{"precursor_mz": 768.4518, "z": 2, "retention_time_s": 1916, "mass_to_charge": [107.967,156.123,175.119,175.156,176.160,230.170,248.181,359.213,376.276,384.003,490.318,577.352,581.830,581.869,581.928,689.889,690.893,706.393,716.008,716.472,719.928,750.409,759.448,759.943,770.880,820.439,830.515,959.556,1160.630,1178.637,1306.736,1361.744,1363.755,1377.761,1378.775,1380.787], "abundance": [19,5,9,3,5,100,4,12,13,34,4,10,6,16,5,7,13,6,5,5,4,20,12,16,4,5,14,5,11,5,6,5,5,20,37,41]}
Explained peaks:
376.276 y1 +K(+229.16)
490.318 y2 +N
577.352 y3 +S
706.393 y4 +E
820.439 y5 +N
359.213 b1 +(+229.16)-E
716.472 b2 +K(+229.16)
830.515 b3 +N
959.556 b4 +E
1160.630 b6 +SN
759.448 precursor-H2O^2
759.943 precursor-NH3^2
230.170 intact tag
Candidate peptides:
- (+229.16)-EK(+229.16)NESNK(+229.16) [99%]
Modifications: a TMT 6/10/11-plex tag on the N-terminus, a TMT 6/10/11-plex tag on K2 and a TMT 6/10/11-plex tag on K7
Molecular formula: C57[13C]12H117N14[15N]3O21
Precursor error: -2.2 ppm
Share of listed intensity explained: 44%
Bonds covered: 6 of 6
Order taken from the database: none

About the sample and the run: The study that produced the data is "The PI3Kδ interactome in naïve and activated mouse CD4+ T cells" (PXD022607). The sample was taken from Mus musculus. Recorded for this sample: material: CD4+ T cell blasts; extract: streptavidin affinity purification; mixed: p110δ-AviTag vs control pull-down, unstimulated vs TCR-stimulated. Proteins were digested with trypsin. Acquired on Q Exactive Plus with HCD.